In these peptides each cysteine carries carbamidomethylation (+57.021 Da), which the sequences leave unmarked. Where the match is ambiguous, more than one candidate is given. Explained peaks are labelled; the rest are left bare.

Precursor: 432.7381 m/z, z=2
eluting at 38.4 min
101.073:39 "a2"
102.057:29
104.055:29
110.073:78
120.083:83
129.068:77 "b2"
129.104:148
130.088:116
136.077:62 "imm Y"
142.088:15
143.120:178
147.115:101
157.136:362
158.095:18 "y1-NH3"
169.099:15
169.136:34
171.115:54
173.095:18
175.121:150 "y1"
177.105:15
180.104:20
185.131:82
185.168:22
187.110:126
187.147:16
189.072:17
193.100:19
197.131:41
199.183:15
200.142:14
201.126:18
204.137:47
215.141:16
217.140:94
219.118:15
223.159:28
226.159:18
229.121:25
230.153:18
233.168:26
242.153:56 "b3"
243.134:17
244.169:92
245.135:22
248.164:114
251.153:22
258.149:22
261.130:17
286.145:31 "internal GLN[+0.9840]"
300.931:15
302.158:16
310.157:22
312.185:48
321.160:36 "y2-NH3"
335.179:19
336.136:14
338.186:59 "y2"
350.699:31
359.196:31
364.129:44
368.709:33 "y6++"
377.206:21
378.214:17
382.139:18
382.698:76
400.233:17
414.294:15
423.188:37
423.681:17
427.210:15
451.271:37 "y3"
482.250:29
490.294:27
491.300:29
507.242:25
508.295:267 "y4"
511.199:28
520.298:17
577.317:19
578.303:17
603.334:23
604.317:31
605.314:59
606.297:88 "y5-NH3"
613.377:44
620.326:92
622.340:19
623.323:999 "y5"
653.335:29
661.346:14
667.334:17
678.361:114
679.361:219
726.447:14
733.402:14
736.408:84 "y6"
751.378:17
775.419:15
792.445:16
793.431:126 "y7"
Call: AGLN[+0.9840]GLYR, high
Modifications: deamidation on N4
Formula: C38H61N11O12
Calculated mass: 863.4501 Da
Error: +13.3 ppm
Bonds covered: 7 of 7
From protein: Bacteriocin immunity protein (RAK27_07860, A0AAW9JY77)
Position in protein: 88-95
Residues whose order the peaks leave open: none

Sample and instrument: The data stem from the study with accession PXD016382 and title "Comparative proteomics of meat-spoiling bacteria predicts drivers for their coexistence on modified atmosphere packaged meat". Sample details: material: bacterial cells; medium: meat simulation medium; time: exponential growth phase. Proteolysis: trypsin. Which instrument and fragmentation? Q Exactive HF-X and HCD.